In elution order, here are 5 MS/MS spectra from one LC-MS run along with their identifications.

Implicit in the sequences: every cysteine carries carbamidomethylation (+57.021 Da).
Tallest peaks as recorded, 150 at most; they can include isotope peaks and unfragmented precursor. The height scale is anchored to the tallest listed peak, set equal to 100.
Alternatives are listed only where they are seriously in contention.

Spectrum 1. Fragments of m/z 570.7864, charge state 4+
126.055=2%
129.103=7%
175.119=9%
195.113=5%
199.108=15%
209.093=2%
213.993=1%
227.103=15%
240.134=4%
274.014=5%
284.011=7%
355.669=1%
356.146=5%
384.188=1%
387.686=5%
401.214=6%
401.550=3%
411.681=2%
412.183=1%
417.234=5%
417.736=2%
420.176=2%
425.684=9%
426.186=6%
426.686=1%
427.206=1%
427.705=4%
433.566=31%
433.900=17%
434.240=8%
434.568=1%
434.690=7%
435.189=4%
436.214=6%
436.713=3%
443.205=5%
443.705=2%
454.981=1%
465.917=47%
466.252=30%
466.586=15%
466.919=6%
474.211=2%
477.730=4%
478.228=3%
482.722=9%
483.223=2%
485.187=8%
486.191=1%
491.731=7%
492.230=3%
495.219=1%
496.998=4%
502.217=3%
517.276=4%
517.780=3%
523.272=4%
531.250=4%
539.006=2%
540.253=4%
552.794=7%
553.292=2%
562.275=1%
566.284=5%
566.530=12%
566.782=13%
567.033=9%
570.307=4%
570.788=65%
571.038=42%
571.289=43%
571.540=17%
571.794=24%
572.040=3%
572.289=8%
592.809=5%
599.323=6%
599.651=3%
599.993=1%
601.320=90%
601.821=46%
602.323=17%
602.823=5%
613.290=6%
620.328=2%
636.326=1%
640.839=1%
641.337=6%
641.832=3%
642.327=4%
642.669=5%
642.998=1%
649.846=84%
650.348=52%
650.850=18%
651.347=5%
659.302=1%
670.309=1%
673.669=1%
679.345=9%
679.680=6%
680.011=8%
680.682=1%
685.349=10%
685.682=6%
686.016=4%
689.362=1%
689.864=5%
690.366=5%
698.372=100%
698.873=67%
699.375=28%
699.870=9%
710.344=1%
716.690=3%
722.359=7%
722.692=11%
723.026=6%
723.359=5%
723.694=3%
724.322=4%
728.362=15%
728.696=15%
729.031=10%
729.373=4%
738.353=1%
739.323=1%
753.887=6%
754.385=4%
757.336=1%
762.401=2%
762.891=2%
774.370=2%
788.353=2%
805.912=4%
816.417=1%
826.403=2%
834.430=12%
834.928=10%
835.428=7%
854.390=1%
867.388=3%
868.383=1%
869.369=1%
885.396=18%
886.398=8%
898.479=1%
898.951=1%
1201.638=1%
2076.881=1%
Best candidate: PEEEKGSQPPPAAESQSSLRR (very strong, 99%)
Molecular formula: C94H154N30O36
Mass error: +1.0 ppm
Intensity explained: 84%
Bond coverage: 14 of 20
From protein: Band 4.1-like protein 2 (EPB41L2, O43491)
Organism: Homo sapiens
Ions assigned: 175.12 (y1); 195.11 (int PP); 199.11 (a2); 209.09 (b2-H2O); 227.10 (b2); 240.13 (int PAA); 356.15 (b3); 401.21 (y11+++); 401.55 (y11+++ iso1); 417.23 (y7++); 417.74 (y7++ iso1); 433.57 (y12+++); 433.90 (y12+++ iso1); 434.24 (int PPPAA); 434.69 (b8-NH3++); 435.19 (b8-NH3++ iso1); 443.21 (b8++); 443.71 (b8++ iso1); 465.92 (y13+++); 466.25 (y13+++ iso1); 466.59 (y13+++ iso2); 466.92 (y13+++ iso3); 482.72 (b9-H2O++); 483.22 (b9-H2O++ iso1); 485.19 (b4); 486.19 (b4 iso1); 491.73 (b9++); 492.23 (b9++ iso1); 517.28 (y9++); 517.78 (y9++ iso1); 531.25 (b10-H2O++); 540.25 (b10++); 552.79 (y10++); 553.29 (y10++ iso1); 566.28 (precursor-H2O++++); 566.53 (precursor-NH3++++); 566.78 (precursor-NH3++++ iso1); 567.03 (precursor-NH3++++ iso2); 570.79 (precursor++++); 571.04 (precursor++++ iso1); 571.29 (precursor++++ iso2); 571.54 (precursor++++ iso3); 592.81 (y11-NH3++); 599.32 (y17+++); 601.32 (y11++); 601.82 (y11++ iso1); 602.32 (y11++ iso2); 602.82 (y11++ iso3); 613.29 (b5); 640.84 (y12-H2O++); 641.34 (y12-NH3++); 642.33 (y18+++); 649.85 (y12++); 650.35 (y12++ iso1); 650.85 (y12++ iso2); 651.35 (y12++ iso3); 670.31 (b6); 685.35 (y19+++); 685.68 (y19+++ iso1); 686.02 (y19+++ iso2); 689.36 (y13-H2O++); 689.86 (y13-NH3++); 690.37 (y13-NH3++ iso1); 698.37 (y13++); 698.87 (y13++ iso1); 699.38 (y13++ iso2); 699.87 (y13++ iso3); 728.36 (y20+++); 728.70 (y20+++ iso1); 729.03 (y20+++ iso2); 739.32 (b7-H2O); 753.89 (y14-NH3++); 754.39 (y14-NH3++ iso1); 757.34 (b7); 762.40 (y14++); 805.91 (y15++); 834.43 (y16++); 834.93 (y16++ iso1); 835.43 (y16++ iso2); 867.39 (b8-H2O); 868.38 (b8-H2O iso1); 885.40 (b8); 886.40 (b8 iso1); 898.48 (y17++); 1201.64 (y11)

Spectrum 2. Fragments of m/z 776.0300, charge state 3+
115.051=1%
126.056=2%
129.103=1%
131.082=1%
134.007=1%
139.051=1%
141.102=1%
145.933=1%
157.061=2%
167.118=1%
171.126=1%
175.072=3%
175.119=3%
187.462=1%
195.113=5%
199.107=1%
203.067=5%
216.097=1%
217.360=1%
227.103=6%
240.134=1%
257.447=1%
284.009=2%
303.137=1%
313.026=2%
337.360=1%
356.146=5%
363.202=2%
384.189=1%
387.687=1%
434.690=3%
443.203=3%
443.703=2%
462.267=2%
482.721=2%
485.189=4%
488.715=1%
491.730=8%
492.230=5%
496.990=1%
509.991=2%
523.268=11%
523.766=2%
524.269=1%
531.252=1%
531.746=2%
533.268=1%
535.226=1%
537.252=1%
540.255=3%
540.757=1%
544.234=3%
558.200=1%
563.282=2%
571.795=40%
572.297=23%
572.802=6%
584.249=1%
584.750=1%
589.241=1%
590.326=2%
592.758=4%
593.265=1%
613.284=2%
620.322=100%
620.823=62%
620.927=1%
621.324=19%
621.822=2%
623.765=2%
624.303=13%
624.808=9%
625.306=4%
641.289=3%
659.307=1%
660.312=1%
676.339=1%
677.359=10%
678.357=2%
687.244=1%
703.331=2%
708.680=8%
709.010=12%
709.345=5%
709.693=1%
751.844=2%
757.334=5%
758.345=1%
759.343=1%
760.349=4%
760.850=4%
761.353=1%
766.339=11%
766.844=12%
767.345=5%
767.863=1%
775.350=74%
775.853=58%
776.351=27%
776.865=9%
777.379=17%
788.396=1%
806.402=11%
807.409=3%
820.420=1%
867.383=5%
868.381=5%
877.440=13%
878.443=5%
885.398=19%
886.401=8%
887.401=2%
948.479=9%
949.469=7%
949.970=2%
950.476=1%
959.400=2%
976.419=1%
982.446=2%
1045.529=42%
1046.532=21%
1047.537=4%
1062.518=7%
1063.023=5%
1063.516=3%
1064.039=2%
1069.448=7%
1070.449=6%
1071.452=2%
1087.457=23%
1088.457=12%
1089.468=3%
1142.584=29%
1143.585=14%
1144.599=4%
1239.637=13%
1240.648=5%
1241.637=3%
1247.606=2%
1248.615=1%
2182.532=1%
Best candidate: SDPEEEKGSQPPPAAESQSSLR (very strong, 99%)
Molecular formula: C95H152N28O40
Mass error: -1.7 ppm
Intensity explained: 63%
Bond coverage: 14 of 21
From protein: Band 4.1-like protein 2 (EPB41L2, O43491)
Organism: Homo sapiens
Ions assigned: 167.12 (int PP-CO); 175.07 (a2); 175.12 (y1); 195.11 (int PP); 199.11 (int PE-CO); 203.07 (b2); 216.10 (int SQ); 227.10 (int PE); 240.13 (int PAA); 356.15 (int PEE); 363.20 (int PPPA); 462.27 (y4); 485.19 (int PEEE); 523.27 (y10++); 523.77 (y10++ iso1); 524.27 (y10++ iso2); 535.23 (b10-H2O++); 544.23 (b10++); 563.28 (y11-NH3++); 571.80 (y11++); 572.30 (y11++ iso1); 572.80 (y11++ iso2); 584.25 (b11-NH3++); 584.75 (b11-NH3++ iso1); 590.33 (y5); 592.76 (b11++); 593.27 (b11++ iso1); 613.28 (int PEEEK); 620.32 (y12++); 620.82 (y12++ iso1); 621.32 (y12++ iso2); 621.82 (y12++ iso3); 641.29 (b12++); 677.36 (y6); 678.36 (y6 iso1); 687.24 (b6); 708.68 (y20+++); 709.01 (y20+++ iso1); 709.35 (y20+++ iso2); 751.84 (b15-H2O++); 760.85 (b15++); 761.35 (b15++ iso1); 788.40 (y7-H2O); 806.40 (y7); 807.41 (y7 iso1); 820.42 (y16++); 877.44 (y8); 878.44 (y8 iso1); 948.48 (y9); 949.47 (y18++); 949.97 (y18++ iso1); 950.48 (y18++ iso2); 959.40 (b9); 1045.53 (y10); 1046.53 (y10 iso1); 1047.54 (y10 iso2); 1062.52 (y20++); 1063.02 (y20++ iso1); 1063.52 (y20++ iso2); 1069.45 (b10-H2O); 1070.45 (b10-H2O iso1); 1071.45 (b10-H2O iso2); 1087.46 (b10); 1088.46 (b10 iso1); 1089.47 (b10 iso2); 1142.58 (y11); 1143.59 (y11 iso1); 1239.64 (y12); 1240.65 (y12 iso1)

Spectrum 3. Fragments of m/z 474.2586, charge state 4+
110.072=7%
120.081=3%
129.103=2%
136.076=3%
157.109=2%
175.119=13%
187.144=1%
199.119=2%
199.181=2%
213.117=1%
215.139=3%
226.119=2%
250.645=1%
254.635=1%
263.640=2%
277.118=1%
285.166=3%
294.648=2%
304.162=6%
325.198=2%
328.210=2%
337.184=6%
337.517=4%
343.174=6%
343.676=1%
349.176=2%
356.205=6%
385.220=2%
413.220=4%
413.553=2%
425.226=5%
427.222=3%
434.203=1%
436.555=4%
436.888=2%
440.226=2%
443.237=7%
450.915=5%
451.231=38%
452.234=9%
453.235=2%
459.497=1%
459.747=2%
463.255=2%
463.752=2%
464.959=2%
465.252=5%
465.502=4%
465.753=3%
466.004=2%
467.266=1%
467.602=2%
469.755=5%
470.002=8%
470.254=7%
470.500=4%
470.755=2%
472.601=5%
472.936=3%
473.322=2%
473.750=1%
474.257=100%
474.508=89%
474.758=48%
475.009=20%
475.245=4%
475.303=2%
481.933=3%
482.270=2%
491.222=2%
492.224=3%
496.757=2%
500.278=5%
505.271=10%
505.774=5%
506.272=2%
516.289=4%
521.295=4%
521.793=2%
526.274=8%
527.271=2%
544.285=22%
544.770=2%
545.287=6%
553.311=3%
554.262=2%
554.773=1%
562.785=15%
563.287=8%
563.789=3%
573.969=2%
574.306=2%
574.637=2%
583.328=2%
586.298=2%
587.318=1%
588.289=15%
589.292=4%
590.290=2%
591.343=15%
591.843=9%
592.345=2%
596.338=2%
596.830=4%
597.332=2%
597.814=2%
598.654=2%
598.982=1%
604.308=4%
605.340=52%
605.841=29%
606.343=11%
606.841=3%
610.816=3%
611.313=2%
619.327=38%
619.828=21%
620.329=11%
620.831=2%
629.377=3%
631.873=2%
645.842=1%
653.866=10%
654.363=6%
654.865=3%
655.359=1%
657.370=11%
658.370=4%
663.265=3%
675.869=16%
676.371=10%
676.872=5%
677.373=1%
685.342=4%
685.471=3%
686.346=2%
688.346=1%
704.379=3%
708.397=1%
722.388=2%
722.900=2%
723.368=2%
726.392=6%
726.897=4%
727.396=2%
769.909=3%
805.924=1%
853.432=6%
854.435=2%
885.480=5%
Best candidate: RQASTLIDRPAPHFER (very strong, 99%)
Molecular formula: C82H132N28O24
Mass error: +4.4 ppm
Intensity explained: 85%
Bond coverage: 13 of 15
From protein: Band 4.1-like protein 2 (EPB41L2, O43491)
Organism: Homo sapiens
Ions assigned: 110.07 (immonium H); 120.08 (immonium F); 157.11 (y1-H2O); 175.12 (y1); 187.14 (int TL-CO); 213.12 (b4-H2O++); 215.14 (int TL); 226.12 (y3++); 263.64 (b5-H2O++); 277.12 (int FE); 285.17 (b2); 294.65 (y4++); 304.16 (y2); 325.20 (int RPA); 328.21 (a3); 337.18 (y8+++); 337.52 (y8+++ iso1); 343.17 (y5++); 343.68 (y5++ iso1); 356.21 (b3); 385.22 (int IDR); 413.22 (y10+++); 413.55 (y10+++ iso1); 425.23 (b4-H2O); 427.22 (y7++); 434.20 (y3-NH3); 440.23 (int DRPA); 443.24 (b4); 450.92 (y11+++); 451.23 (y3); 452.23 (y3 iso1); 453.24 (y3 iso2); 469.76 (precursor-H2O++++); 470.00 (precursor-NH3++++); 470.25 (precursor-NH3++++ iso1); 474.26 (precursor++++); 474.51 (precursor++++ iso1); 474.76 (precursor++++ iso2); 475.01 (precursor++++ iso3); 481.93 (b13+++); 482.27 (int IDRP); 496.76 (y8-NH3++); 505.27 (y8++); 505.77 (y8++ iso1); 506.27 (y8++ iso2); 516.29 (a5); 521.30 (b9++); 521.79 (b9++ iso1); 526.27 (b5-H2O); 544.29 (b5); 545.29 (b5 iso1); 562.79 (y9++); 563.29 (y9++ iso1); 563.79 (y9++ iso2); 573.97 (b15+++); 574.31 (b15+++ iso1); 574.64 (b15+++ iso2); 588.29 (y4); 589.29 (y4 iso1); 590.29 (y4 iso2); 596.34 (b11-H2O++); 596.83 (b11-NH3++); 597.33 (b11-NH3++ iso1); 605.34 (b11++); 605.84 (b11++ iso1); 606.34 (b11++ iso2); 606.84 (b11++ iso3); 610.82 (y10-NH3++); 611.31 (y10-NH3++ iso1); 619.33 (y10++); 619.83 (y10++ iso1); 620.33 (y10++ iso2); 620.83 (y10++ iso3); 629.38 (a6); 653.87 (b12++); 654.36 (b12++ iso1); 654.87 (b12++ iso2); 657.37 (b6); 658.37 (b6 iso1); 675.87 (y11++); 676.37 (y11++ iso1); 676.87 (y11++ iso2); 677.37 (y11++ iso3); 685.34 (y5); 686.35 (y5 iso1); 726.39 (y12++); 726.90 (y12++ iso1); 727.40 (y12++ iso2); 769.91 (y13++); 853.43 (y7); 854.44 (y7 iso1); 885.48 (b8)

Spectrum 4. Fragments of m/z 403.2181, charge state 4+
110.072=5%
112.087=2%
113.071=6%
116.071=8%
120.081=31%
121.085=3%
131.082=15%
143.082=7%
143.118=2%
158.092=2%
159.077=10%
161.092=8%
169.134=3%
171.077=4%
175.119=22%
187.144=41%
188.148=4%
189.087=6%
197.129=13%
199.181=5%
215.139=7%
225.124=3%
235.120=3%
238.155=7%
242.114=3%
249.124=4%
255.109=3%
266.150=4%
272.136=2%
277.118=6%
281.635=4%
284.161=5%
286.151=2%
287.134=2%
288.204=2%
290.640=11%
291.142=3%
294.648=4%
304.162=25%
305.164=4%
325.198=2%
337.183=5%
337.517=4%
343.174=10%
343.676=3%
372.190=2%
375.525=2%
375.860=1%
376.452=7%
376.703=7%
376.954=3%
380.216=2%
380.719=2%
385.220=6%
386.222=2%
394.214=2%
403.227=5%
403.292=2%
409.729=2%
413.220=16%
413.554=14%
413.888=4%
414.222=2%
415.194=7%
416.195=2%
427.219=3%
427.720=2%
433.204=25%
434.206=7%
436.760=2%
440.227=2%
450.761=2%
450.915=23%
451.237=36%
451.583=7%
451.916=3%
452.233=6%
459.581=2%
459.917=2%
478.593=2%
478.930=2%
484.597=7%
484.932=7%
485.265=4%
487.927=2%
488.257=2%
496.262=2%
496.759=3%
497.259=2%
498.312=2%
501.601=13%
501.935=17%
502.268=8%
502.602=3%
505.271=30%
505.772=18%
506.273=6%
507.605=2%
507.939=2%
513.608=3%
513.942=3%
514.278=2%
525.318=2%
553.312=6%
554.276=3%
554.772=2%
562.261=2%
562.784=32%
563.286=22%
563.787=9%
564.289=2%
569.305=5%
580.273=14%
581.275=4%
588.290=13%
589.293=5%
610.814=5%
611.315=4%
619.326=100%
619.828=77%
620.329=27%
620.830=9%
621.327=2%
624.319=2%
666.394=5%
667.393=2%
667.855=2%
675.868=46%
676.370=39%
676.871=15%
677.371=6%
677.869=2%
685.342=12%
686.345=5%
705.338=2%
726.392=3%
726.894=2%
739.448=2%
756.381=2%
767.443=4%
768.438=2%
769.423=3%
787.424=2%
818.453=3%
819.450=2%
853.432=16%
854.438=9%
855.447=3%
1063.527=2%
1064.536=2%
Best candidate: ASTLIDRPAPHFER (very strong, 99%)
Molecular formula: C71H112N22O21
Mass error: +3.8 ppm
Intensity explained: 73%
Bond coverage: 12 of 13
From protein: Band 4.1-like protein 2 (EPB41L2, O43491)
Organism: Homo sapiens
Ions assigned: 110.07 (immonium H); 112.09 (immonium R-NH3); 120.08 (immonium F); 121.09 (immonium F iso1); 131.08 (a2); 158.09 (y1-NH3); 159.08 (b2); 161.09 (int ST-CO); 171.08 (int ST-H2O); 175.12 (y1); 187.14 (int TL-CO); 188.15 (int TL-CO iso1); 189.09 (int ST); 197.13 (int TL-H2O); 215.14 (int TL); 235.12 (int PH); 242.11 (b3-H2O); 249.12 (int FE-CO); 266.15 (int PAP); 272.14 (int DR); 277.12 (int FE); 286.15 (y2-H2O); 287.13 (y2-NH3); 294.65 (y4++); 304.16 (y2); 305.16 (y2 iso1); 325.20 (int RPA); 337.18 (y8+++); 337.52 (y8+++ iso1); 343.17 (y5++); 343.68 (y5++ iso1); 375.53 (y9+++); 375.86 (y9+++ iso1); 385.22 (int IDR); 386.22 (int IDR iso1); 413.22 (y10+++); 413.55 (y10+++ iso1); 413.89 (y10+++ iso2); 414.22 (y10+++ iso3); 427.22 (y7++); 427.72 (y7++ iso1); 440.23 (int DRPA); 450.92 (y11+++); 484.60 (y12+++); 484.93 (y12+++ iso1); 485.27 (y12+++ iso2); 496.26 (y8-H2O++); 496.76 (y8-NH3++); 497.26 (y8-NH3++ iso1); 505.27 (y8++); 505.77 (y8++ iso1); 506.27 (y8++ iso2); 513.61 (y13+++); 513.94 (y13+++ iso1); 514.28 (y13+++ iso2); 554.28 (y9-NH3++); 562.78 (y9++); 563.29 (y9++ iso1); 563.79 (y9++ iso2); 564.29 (y9++ iso3); 588.29 (y4); 589.29 (y4 iso1); 610.81 (y10-NH3++); 611.32 (y10-NH3++ iso1); 619.33 (y10++); 619.83 (y10++ iso1); 620.33 (y10++ iso2); 620.83 (y10++ iso3); 675.87 (y11++); 676.37 (y11++ iso1); 676.87 (y11++ iso2); 677.37 (y11++ iso3); 685.34 (y5); 686.35 (y5 iso1); 726.39 (y12++); 726.89 (y12++ iso1); 756.38 (y6); 853.43 (y7); 854.44 (y7 iso1); 855.45 (y7 iso2)

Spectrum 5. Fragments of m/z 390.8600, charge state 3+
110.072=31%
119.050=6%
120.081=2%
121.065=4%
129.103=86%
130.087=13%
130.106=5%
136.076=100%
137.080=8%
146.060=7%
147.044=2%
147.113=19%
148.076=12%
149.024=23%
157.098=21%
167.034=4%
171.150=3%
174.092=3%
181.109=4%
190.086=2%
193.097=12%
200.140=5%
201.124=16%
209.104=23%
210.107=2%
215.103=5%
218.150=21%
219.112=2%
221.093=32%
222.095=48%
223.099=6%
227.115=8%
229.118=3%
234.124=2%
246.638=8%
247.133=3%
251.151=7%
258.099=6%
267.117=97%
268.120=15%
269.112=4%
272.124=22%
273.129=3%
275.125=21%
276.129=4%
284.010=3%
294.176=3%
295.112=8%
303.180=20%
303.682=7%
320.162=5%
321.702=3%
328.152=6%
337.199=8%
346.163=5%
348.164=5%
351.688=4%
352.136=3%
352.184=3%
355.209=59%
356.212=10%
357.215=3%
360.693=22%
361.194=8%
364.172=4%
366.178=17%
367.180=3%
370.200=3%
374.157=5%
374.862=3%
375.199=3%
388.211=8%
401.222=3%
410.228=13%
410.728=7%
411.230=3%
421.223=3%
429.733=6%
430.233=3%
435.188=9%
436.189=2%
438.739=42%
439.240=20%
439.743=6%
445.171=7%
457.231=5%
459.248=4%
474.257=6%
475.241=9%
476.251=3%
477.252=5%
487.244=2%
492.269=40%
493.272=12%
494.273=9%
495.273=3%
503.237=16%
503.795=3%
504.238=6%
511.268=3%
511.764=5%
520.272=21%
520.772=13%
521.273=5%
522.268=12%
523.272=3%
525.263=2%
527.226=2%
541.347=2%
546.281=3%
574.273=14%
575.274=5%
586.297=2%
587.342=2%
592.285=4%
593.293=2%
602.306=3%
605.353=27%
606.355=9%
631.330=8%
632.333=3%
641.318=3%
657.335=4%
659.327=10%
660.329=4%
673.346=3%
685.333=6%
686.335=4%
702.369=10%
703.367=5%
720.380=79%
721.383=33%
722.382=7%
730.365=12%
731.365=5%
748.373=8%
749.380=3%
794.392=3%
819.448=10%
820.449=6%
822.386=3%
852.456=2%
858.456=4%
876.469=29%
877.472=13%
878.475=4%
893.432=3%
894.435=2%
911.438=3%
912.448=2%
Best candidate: MYGVDLHHAK (strong, 90%)
Molecular formula: C52H79N15O14S
Mass error: -6.0 ppm
Intensity explained: 77%
Bond coverage: 9 of 9
Ions assigned: 110.07 (immonium H); 129.10 (y1-H2O); 130.09 (y1-NH3); 130.11 (y1-H2O iso1); 136.08 (immonium Y); 137.08 (immonium Y iso1); 147.11 (y1); 157.10 (int GV); 181.11 (int HA-CO); 193.10 (int YG-CO); 200.14 (y2-H2O); 201.12 (y2-NH3); 209.10 (int HA); 210.11 (int HA iso1); 215.10 (int VD); 218.15 (y2); 221.09 (int YG); 229.12 (int DL); 246.64 (y4++); 247.13 (int HH-CO); 251.15 (int LH); 267.12 (a2); 268.12 (a2 iso1); 272.12 (int GVD); 273.13 (int GVD iso1); 275.13 (int HH); 276.13 (int HH iso1); 295.11 (b2); 303.18 (y5++); 303.68 (y5++ iso1); 320.16 (int YGV); 337.20 (y3-H2O); 346.16 (int HHA); 351.69 (y6-H2O++); 352.14 (b3); 352.18 (y6-NH3++); 355.21 (y3); 356.21 (y3 iso1); 357.22 (y3 iso2); 360.69 (y6++); 361.19 (y6++ iso1); 366.18 (int DLH); 367.18 (int DLH iso1); 388.21 (int LHH); 401.22 (y7-H2O++); 410.23 (y7++); 410.73 (y7++ iso1); 411.23 (y7++ iso2); 429.73 (y8-H2O++); 430.23 (y8-H2O++ iso1); 435.19 (int YGVD); 436.19 (int YGVD iso1); 438.74 (y8++); 439.24 (y8++ iso1); 439.74 (y8++ iso2); 459.25 (int LHHA); 474.26 (y4-H2O); 475.24 (y4-NH3); 492.27 (y4); 493.27 (y4 iso1); 503.24 (int DLHH); 504.24 (int DLHH iso1); 511.27 (y9-H2O++); 520.27 (y9++); 520.77 (y9++ iso1); 521.27 (y9++ iso2); 605.35 (y5); 606.36 (y5 iso1); 702.37 (y6-H2O); 703.37 (y6-H2O iso1); 720.38 (y6); 721.38 (y6 iso1); 722.38 (y6 iso2); 819.45 (y7); 820.45 (y7 iso1); 858.46 (y8-H2O); 876.47 (y8); 877.47 (y8 iso1); 878.48 (y8 iso2)

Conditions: The analysed material came from Homo sapiens. The spectra were recorded with HCD fragmentation.